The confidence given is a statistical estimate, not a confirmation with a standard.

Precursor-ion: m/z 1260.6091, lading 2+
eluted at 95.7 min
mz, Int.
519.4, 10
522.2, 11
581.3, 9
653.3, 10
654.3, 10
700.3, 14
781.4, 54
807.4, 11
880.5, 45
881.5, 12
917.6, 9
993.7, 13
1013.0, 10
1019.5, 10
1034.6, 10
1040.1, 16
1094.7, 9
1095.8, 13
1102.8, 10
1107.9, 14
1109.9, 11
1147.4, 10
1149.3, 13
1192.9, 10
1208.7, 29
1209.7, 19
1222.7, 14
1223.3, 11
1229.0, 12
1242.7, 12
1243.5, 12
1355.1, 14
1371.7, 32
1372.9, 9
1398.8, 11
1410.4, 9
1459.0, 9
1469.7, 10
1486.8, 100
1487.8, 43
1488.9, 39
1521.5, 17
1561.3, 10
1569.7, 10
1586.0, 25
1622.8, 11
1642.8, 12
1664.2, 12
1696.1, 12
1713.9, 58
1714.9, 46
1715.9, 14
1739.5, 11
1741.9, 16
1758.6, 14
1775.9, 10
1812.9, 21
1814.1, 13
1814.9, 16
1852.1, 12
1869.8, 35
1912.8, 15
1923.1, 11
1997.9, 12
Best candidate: WGYDSVVQVDYNTLVEAGYVSR
ID confidence: very strong, 99%
Runners-up: none
Elemental formula: C114H166N28O37
Calculated monoisotopic mass: 2519.1969 Da
Share of listed intensity explained: 50%
Backbone bonds with an ion: 11 of 21
Source protein: Rhodanese domain-containing protein (Tb09.160.5050, Q38EP7)
Location: 121-142
Taxon: Trypanosoma brucei
Residues whose order the peaks leave open: W1-D4, S5-V6, Q8-V9, E16-A17, G18-R22
Explained peaks: b_4 at 522.2 | y_5 at 581.3 | y_7 at 781.4 | b_7 at 807.4 | y_8 at 880.5 | y_8 iso1 at 881.5 | b_8-H2O at 917.6 | y_9 at 993.7 | b_9 at 1034.6 | y_10 at 1094.7 | y_11 at 1208.7 | y_11 iso1 at 1209.7 | y_12 at 1371.7 | y_12 iso1 at 1372.9 | y_13-NH3 at 1469.7 | y_13 at 1486.8 | y_13 iso1 at 1487.8 | b_14-H2O at 1622.8 | y_15 at 1713.9 | y_15 iso1 at 1714.9 | y_16 at 1812.9 | y_16 iso1 at 1814.1

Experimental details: Origin (species): Trypanosoma brucei brucei TREU927. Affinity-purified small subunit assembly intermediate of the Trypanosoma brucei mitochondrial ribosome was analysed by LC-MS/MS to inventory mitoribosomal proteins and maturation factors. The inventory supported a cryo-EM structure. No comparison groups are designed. Experimental condition: strain: TREU927; material: affinity-purified mitoribosomal small subunit assembly intermediate. Proteins were digested with trypsin. MS instrument: LTQ Orbitrap Elite. Fragments were measured at unit resolution, so match them within 0.5 m/z.